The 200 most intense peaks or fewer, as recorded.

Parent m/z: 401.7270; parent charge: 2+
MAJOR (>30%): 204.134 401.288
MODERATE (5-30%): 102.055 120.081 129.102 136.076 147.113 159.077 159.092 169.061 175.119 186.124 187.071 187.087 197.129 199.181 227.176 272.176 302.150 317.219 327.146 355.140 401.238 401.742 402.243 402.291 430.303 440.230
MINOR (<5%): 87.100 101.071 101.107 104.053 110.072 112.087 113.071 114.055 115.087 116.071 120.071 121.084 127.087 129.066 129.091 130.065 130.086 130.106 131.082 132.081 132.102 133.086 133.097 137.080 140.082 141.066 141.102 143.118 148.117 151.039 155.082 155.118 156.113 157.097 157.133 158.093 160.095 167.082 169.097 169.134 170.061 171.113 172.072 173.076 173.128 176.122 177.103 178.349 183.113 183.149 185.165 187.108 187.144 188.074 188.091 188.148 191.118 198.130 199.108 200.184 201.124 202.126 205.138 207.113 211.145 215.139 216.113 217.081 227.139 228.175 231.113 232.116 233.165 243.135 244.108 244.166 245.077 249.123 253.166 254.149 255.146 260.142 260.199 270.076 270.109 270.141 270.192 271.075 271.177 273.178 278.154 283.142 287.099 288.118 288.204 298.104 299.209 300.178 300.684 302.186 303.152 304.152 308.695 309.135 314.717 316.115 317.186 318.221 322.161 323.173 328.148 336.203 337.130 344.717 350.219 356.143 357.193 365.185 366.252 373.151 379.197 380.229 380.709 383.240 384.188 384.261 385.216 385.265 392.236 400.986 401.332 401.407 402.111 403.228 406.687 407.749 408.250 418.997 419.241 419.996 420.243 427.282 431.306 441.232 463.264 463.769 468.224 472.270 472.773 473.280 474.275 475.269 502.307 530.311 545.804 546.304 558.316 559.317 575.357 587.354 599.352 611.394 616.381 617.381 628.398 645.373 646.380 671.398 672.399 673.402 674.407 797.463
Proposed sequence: EGWIIGK - confident, 99%
Calculated monoisotopic mass: 801.4385 Da
Precursor mass error: +1.2 ppm
Explained intensity: 35%
Cleavages seen: 6 of 6
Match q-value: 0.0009
Observed mass: 801.439 Da
Identified fragments:
imm K	101.107
a1	102.055
y1-H2O	129.102
y1-NH3	130.086
y1-H2O isotope	130.106
int. IG-CO	143.118
y1	147.113
y1 isotope	148.117
a2	159.077
imm W	159.092
imm W isotope	160.095
b2-H2O	169.061
int. IG	171.113
y2-H2O	186.124
b2	187.071
y2-NH3	187.108
int. II-CO	199.181
int. II-CO isotope	200.184
y2	204.134
y2 isotope	205.138
int. GW-CO	216.113
int. II	227.176
int. GW	244.108
y3-H2O	299.209
y5-NH3++	300.178
y5++	308.695
y3	317.219
y3 isotope	318.221
b3-H2O	355.140
b3-H2O isotope	356.143
int. GWI	357.193
b3	373.151
y4	430.303
y4 isotope	431.306
b4-H2O	468.224
y5-NH3	599.352
y5	616.381
y5 isotope	617.381
y6	673.402
y6 isotope	674.407

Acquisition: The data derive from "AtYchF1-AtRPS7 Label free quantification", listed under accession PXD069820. The biological material was derived from Arabidopsis thaliana. Label-free proteomics of Arabidopsis seedlings overexpressing AtYchF1 or AtRPS7 in their respective knockdown mutant backgrounds. Lines expressing interaction-deficient mutant forms are included to assess the functional significance of the YchF1–RPS7 interaction, with Columbia wild type as a control. Experimental condition: material: whole seedlings; time: 11 days old. Proteolysis: trypsin. The mass spectrometer used was Orbitrap Fusion Lumos, with HCD as the fragmentation method.